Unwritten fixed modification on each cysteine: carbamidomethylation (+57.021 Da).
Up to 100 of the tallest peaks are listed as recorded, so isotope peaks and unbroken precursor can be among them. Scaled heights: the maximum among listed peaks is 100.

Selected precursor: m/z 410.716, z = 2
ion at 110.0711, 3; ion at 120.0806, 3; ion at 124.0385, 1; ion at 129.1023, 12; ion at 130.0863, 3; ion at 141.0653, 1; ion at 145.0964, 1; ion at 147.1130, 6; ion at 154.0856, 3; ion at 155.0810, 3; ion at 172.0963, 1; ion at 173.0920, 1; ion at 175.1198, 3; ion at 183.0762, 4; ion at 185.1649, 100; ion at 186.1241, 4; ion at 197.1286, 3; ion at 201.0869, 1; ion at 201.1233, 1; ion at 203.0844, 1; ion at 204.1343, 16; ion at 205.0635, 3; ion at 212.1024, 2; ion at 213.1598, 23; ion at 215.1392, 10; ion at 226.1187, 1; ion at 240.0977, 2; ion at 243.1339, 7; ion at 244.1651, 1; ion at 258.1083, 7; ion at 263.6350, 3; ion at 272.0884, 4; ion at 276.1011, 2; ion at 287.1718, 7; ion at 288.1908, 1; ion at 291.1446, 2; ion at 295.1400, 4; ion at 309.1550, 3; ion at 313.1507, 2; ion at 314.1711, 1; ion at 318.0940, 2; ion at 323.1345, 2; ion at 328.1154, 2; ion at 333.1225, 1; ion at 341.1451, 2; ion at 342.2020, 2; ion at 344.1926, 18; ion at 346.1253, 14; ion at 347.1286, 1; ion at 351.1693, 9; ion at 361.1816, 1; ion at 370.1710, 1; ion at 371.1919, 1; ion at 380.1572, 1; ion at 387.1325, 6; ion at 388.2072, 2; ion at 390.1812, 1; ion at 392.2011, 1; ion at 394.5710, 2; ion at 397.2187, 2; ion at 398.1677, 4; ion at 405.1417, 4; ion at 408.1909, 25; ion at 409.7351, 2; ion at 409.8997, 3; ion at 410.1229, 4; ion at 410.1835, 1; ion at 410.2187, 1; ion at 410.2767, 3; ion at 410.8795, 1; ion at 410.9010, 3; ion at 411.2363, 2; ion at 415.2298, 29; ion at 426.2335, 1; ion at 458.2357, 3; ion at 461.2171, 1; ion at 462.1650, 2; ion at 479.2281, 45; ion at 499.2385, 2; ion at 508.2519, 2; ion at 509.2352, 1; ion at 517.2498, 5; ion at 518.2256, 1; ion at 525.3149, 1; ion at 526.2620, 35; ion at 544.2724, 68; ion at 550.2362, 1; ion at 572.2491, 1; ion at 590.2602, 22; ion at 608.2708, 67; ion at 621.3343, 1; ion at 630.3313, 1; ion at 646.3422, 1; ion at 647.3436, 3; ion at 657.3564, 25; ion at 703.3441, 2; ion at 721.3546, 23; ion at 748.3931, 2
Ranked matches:
* VLEAGM(ox)GK [near certain]
Chemical formula: C34H61N9O12S; Bond coverage: 7 of 7; Protein: Protein deacetylase HDAC6 (HDAC6, Q9UBN7); Protein positions: 874-881; Organism: Homo sapiens; Measured neutral mass: 819.417 Da; Order taken from the database: none
Ions assigned: y(1) 147.1130, y(2) 204.1343, y(3) 351.1693, y(4) 408.1909, y(5) 479.2281, y(6) 608.2708, y(7) 721.3546, y(7)^2+ 361.1816, b(2) 213.1598, b(3) 342.2020, y(1)-18 129.1023, y(1)-17 130.0863, y(2)-18 186.1241, y(3)-64 287.1718, y(4)-64 344.1926, y(4)-18 390.1812, y(5)-64 415.2298, y(6)-64 544.2724, y(6)-18 590.2602, y(7)-64 657.3564, y(7)-18 703.3441, a(2) 185.1649, int(EA-28) 173.0920, int(EA-18) 183.0762, int(EA) 201.0869, int(GM(ox)) 205.0635, int(LE-28) 215.1392, int(EAG-18) 240.0977, int(LE) 243.1339, int(EAG) 258.1083, int(AGM(ox)) 276.1011, int(LEA) 314.1711, int(AGM(ox)G) 333.1225, int(LEAG) 371.1919, int(EAGM(ox)) 405.1417

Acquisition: The sample was taken from Homo sapiens. Experimental condition: clinical group: histologically normal; time: adult; material: retina; extract: basic reversed-phase peptide fractionation; method: basic reversed-phase fractionation, LTQ Orbitrap Elite; fraction: 04. Protein digestion was performed with trypsin. Peptide fragmentation: HCD.